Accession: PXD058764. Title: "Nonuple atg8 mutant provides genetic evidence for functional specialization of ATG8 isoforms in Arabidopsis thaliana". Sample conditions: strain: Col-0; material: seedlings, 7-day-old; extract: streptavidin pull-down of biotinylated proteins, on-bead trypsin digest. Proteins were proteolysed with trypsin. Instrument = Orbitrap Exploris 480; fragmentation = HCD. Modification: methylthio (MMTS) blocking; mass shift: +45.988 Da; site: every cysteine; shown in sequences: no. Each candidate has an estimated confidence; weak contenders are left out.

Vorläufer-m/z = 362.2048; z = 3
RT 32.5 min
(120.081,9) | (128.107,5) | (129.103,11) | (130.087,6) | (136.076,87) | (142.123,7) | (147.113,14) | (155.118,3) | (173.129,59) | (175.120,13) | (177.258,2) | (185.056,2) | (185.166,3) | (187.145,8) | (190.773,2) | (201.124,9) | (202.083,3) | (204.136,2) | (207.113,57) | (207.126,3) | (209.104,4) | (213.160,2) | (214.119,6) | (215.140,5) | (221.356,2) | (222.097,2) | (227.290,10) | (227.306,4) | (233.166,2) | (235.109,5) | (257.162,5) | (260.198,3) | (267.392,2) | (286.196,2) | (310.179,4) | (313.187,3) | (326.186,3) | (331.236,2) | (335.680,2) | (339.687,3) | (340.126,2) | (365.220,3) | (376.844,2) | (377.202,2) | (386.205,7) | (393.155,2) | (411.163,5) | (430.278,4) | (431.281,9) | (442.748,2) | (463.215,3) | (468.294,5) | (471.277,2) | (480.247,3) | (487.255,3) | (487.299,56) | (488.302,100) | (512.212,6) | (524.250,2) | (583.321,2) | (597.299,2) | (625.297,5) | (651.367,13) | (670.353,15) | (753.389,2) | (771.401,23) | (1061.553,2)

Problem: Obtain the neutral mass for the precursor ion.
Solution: A neutral mass of 1083.593 Da follows from (m/z − 1.00728) × 3.

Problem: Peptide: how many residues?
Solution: The peptide is 10 residues long.

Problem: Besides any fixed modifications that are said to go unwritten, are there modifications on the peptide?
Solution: No modifications to list.

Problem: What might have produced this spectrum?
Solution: TVITSDHALK
Match confidence: 99%
Alternatives: -

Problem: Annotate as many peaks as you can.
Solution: 147.113: y1+, 260.198: y2+, 331.236: y3+, 468.294: y4+, 583.321: y5+, 670.353: y6+, 335.680: y6++, 771.401: y7+, 386.205: y7++, 442.748: y8++, 201.124: b2+, 129.103: y1-H2O+, 130.087: y1-NH3+, 753.389: y7-H2O+, 377.202: y7-H2O++, 173.129: a2+, 340.126: int. SDH, 411.163: int. SDHA